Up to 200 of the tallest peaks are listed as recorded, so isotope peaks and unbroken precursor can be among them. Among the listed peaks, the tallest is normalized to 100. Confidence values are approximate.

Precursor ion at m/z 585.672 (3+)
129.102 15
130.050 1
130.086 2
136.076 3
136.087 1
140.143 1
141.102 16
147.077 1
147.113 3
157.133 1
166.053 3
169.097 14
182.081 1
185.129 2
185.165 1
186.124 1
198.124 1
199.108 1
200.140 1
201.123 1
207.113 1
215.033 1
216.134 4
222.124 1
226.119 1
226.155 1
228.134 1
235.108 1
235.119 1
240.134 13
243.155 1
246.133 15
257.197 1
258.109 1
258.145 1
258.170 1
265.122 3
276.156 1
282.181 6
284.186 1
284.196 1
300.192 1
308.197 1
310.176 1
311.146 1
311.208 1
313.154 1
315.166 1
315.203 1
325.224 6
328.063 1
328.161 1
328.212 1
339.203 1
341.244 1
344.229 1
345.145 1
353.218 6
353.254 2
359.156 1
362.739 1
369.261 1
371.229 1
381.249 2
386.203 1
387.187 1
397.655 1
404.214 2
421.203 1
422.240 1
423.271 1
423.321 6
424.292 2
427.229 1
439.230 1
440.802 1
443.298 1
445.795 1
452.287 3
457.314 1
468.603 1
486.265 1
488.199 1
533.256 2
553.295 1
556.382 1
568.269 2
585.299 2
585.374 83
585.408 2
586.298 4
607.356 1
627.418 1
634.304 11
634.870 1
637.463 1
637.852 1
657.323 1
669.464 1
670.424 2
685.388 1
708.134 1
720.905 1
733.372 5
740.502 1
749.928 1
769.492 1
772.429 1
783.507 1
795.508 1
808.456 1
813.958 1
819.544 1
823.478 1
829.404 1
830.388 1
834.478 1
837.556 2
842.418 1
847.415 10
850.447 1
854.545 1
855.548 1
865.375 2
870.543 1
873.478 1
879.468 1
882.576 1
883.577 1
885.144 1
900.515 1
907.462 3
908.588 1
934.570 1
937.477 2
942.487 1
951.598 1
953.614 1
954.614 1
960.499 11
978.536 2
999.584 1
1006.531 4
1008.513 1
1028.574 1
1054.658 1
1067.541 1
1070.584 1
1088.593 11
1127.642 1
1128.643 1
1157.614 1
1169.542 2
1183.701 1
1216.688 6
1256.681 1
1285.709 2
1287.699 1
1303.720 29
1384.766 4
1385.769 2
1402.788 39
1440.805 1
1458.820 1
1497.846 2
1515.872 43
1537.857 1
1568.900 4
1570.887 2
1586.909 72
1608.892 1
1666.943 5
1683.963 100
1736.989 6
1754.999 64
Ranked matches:
  APALVSKKLNVTEQEK (99%)
PTMs: none | Elemental formula: C77H135N21O25 | Calculated mass: 1753.9938 Da | Backbone bonds with an ion: 15 of 15 | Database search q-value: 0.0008 | Taxon: Homo sapiens | Neutral mass: 1753.994 Da | Residues the ladder does not order: none
Identified fragments: 1683.963 is y15, 1586.909 is y14, 1754.999 is precursor, 1515.872 is y13, 1402.788 is y12, 1303.720 is y11, 141.102 is a2, 129.102 is y1-H2O, 169.097 is b2, 240.134 is b3, 1088.593 is y9, 960.499 is y8, 634.304 is y5, 847.415 is y7, 325.224 is a4, 1216.688 is y10, 353.218 is b4, 282.181 is int(PAL), 1666.943 is y15-NH3, 733.372 is y6, 1568.900 is y14-H2O, 1384.766 is y12-H2O, 216.134 is int(SK), 147.113 is y1, 452.287 is b5, 185.129 is int(AL), 424.292 is a5, 404.214 is y3, 130.086 is y1-NH3, 533.256 is y4, 381.249 is int(PALV), 1285.709 is y11-H2O, 1385.769 is y12-H2O isotope, 276.156 is y2, 258.145 is y2-H2O, 157.133 is int(AL-CO), 1608.892 is b15, 386.203 is y3-H2O, 222.124 is b3-H2O, 387.187 is y3-NH3, 908.588 is b9, 749.928 is y13-NH3++, 315.203 is int(VSK), 201.123 is int(VT), 443.298 is int(VSKK), 457.314 is int(SKKL), 829.404 is y7-H2O, 198.124 is int(SK-H2O), 258.109 is int(EQ), 284.196 is int(ALV), 344.229 is int(SKK), 371.229 is int(ALVS), 257.197 is int(KK), 445.795 is b9-H2O++, 228.134 is int(LN), 795.508 is b8, 200.140 is int(LN-CO), 1070.584 is y9-H2O, 942.487 is y8-H2O, 488.199 is int(TEQE), 830.388 is y7-NH3, 359.156 is int(TEQ), 300.192 is int(LVS), 315.166 is int(NVT)

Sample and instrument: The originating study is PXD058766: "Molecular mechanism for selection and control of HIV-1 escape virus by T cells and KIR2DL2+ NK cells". Organisms in this study: Homo sapiens and Human immunodeficiency virus 1. HLA class I-peptide complexes immunoprecipitated with W6/32 from infected cells, acid-eluted, RP-HPLC pre-fractionated into odd/even pools; nanoLC C18 60 min gradient, Q Exactive HF-X DDA, HCD. Recorded for this sample: strain: CD4.221-C*12:02; material: B lymphoblastoid cells; treatment: HIV-1 NL4-3 PolV472A infection; genotype: virus Pol V472A mutant; time: 3 days post infection; extract: HLA class I peptides (W6/32 immunoprecipitation); fraction: odd fraction pool. Digestion protocol: none (no protease).